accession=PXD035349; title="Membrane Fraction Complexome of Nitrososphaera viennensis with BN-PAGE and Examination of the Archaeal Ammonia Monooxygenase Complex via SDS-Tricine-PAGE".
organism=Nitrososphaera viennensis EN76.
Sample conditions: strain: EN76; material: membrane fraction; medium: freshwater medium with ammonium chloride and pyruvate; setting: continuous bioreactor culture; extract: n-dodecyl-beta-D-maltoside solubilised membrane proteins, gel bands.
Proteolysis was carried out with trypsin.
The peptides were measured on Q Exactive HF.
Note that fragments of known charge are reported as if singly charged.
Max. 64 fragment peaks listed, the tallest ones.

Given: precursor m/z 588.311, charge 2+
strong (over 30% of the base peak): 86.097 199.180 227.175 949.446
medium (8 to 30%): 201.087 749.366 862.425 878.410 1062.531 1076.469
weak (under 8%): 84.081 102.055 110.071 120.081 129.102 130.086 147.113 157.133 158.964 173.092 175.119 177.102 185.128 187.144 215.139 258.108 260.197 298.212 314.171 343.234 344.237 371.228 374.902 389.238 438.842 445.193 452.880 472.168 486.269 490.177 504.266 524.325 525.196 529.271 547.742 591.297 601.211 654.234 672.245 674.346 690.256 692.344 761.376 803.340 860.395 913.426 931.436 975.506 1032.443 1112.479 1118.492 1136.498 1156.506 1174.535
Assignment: IIAEGTSDELK - 0.99
Chemical formula: C50H86N12O20
Monoisotopic mass: 1174.6081 Da
Matched intensity: 80%
Ions assigned:
| m/z | ion |
|---|---|
| 147.113 | y1+ |
| 260.197 | y2+ |
| 389.238 | y3+ |
| 504.266 | y4+ |
| 591.297 | y5+ |
| 692.344 | y6+ |
| 749.366 | y7+ |
| 878.410 | y8+ |
| 949.446 | y9+ |
| 1062.531 | y10+ |
| 227.175 | b2+ |
| 298.212 | b3+ |
| 129.102 | y1-H2O+ |
| 130.086 | y1-NH3+ |
| 371.228 | y3-H2O+ |
| 860.395 | y8-H2O+ |
| 931.436 | y9-H2O+ |
| 199.180 | a2+ |
| 157.133 | int IA-CO |
| 173.092 | int AE-CO |
| 185.128 | int IA |
| 201.087 | int AE |
| 258.108 | int AEG |
| 314.171 | int IAE |
| 445.193 | int SDEL |
| 84.081 | Imm-K-NH3 |
| 86.097 | Imm-L/I |
| 102.055 | Imm-E |